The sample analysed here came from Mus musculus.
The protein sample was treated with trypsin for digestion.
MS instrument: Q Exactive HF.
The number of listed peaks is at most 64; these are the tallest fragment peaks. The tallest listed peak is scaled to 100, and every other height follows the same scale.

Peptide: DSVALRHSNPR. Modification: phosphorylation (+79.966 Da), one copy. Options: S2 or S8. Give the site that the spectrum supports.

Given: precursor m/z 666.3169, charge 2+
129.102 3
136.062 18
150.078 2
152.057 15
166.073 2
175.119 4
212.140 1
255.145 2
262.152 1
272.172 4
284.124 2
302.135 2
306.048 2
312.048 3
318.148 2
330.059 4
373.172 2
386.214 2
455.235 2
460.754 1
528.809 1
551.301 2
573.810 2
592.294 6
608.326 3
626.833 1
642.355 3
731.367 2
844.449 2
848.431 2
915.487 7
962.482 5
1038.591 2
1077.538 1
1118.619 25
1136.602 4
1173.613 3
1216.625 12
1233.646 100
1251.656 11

S8, not S2, is consistent with b3 at 302.135, b4 at 373.172 and b6 at 642.355. The site is S8, that is, DSVALRHS(+79.97)NPR.

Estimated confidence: 99%
Annotated peaks:
- 1118.62: y10-H3PO4
- 592.29: y5-H3PO4
- 962.48: b9-H3PO4
- 175.12: y1
- 272.17: y2
- 642.36: b6
- 284.12: b3-H2O
- 455.24: y4-H3PO4
- 373.17: b4
- 848.43: b8-H3PO4
- 302.14: b3
- 255.15: y2-NH3
- 386.21: y3